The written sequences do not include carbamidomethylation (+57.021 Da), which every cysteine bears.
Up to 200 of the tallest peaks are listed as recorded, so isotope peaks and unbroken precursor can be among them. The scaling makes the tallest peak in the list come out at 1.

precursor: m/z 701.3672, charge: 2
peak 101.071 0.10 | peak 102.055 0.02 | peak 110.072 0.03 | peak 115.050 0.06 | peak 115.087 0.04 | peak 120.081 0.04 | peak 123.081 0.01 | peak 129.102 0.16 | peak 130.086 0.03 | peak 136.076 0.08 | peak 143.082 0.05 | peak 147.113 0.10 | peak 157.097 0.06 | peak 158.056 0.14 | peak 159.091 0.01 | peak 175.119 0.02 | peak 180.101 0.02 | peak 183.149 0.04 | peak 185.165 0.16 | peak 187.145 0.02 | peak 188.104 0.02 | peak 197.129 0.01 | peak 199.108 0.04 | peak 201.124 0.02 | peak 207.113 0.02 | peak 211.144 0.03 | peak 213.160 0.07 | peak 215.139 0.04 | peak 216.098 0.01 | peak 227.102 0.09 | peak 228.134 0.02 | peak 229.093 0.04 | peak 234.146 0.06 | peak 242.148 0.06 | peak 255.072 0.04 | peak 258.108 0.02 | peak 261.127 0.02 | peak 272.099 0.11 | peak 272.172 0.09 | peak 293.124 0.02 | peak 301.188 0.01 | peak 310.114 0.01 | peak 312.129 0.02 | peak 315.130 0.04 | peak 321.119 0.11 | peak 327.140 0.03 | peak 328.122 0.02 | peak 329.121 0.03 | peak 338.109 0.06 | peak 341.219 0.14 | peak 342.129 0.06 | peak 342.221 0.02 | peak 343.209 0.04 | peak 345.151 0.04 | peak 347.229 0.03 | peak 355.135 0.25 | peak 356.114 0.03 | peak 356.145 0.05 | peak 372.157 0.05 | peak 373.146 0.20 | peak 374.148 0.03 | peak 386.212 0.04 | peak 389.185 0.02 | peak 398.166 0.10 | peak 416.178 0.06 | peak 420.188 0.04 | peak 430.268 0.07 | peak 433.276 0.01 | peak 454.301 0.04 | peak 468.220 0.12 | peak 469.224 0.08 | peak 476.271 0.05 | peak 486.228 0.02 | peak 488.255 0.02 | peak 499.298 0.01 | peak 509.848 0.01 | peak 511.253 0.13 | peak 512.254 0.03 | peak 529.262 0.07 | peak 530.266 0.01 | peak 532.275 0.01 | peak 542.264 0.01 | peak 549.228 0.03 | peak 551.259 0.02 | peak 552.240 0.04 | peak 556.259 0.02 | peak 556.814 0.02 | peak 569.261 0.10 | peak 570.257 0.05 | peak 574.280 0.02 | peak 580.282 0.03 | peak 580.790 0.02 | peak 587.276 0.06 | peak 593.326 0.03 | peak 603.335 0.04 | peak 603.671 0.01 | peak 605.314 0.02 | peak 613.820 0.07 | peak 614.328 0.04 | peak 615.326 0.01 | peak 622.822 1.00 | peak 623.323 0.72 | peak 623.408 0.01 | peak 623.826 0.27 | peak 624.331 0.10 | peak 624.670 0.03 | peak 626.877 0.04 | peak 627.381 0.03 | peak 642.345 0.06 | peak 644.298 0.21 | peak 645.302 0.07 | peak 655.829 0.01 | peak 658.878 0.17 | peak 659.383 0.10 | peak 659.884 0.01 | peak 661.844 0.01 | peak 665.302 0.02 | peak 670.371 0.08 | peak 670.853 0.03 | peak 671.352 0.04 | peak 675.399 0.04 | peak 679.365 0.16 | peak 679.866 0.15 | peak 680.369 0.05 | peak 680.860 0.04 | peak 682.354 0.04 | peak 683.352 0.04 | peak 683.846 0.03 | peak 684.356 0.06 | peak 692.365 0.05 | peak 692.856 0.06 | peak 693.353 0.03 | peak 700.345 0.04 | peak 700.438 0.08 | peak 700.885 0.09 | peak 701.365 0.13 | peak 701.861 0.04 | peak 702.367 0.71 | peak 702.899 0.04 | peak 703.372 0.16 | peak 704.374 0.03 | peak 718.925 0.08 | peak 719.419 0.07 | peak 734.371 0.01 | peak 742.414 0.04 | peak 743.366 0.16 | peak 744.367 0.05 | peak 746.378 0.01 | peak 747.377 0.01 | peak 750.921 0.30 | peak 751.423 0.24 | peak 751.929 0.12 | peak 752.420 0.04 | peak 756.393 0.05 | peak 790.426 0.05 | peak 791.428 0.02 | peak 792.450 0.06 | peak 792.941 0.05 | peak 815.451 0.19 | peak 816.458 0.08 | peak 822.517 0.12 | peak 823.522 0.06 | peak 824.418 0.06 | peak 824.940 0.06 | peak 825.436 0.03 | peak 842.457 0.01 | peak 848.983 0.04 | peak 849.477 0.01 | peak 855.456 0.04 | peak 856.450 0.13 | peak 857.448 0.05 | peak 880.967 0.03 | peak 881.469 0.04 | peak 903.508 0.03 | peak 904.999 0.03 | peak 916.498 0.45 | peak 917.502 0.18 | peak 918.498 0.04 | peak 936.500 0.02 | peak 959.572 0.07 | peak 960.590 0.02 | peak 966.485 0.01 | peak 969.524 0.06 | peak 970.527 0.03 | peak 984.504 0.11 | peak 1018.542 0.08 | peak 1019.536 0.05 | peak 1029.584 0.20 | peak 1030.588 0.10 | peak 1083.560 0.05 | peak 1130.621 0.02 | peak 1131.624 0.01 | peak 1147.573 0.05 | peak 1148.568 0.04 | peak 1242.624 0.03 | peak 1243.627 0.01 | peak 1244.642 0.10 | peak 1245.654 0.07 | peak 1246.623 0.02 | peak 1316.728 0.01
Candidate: (carb)-NNTLTLPEELSK
Match probability: 99%
Alternative assignments: nothing close
Mods: carbamylation on the N-terminus
Elemental formula: C59H100N16O23
Backbone bonds with an ion: 10 of 11
Protein match: Zinc finger protein 644 (ZNF644, Q9H582)
Precursor neutral mass: 1400.720 Da
Residues whose order the peaks leave open: L6-P7
Identified fragments: 916.498 (y8), 355.135 (b3-H2O), 1029.584 (y9), 373.146 (b3), 815.451 (y7), 917.502 (y8 iso1), 129.102 (y1-H2O), 158.056 (b1), 701.365 (prec 2+), 468.220 (b4-H2O), 272.099 (b2), 1030.588 (y9 iso1), 147.113 (y1), 816.458 (y7 iso1), 469.224 (b4-H2O iso1), 684.356 (y6-H2O), 234.146 (y2), 692.856 (prec-NH3 2+), 587.276 (b5), 570.257 (b5-NH3), 692.365 (prec-H2O 2+), 476.271 (y4), 356.145 (int(PEE)), 255.072 (b2-NH3), 918.498 (y8 iso2), 701.861 (prec 2+ iso1), 345.151 (a3), 682.354 (b6-H2O), 347.229 (y3), 693.353 (prec-NH3 2+ iso1), 374.148 (b3 iso1), 130.086 (y1-NH3), 1130.621 (y10), 556.814 (y10-H2O 2+), 102.055 (E immonium), 486.228 (b4), 556.259 (int(PEELS)), 605.314 (y5), 1131.624 (y10 iso1)

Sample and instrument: Sample source (organism): Homo sapiens. Experimental condition: strain: U2OS; treatment: hydroxyurea; time: 2 h; extract: His10-SUMO-2 conjugate purification (denaturing). Peptides were produced with trypsin as the protease. Fragmentation mode: HCD.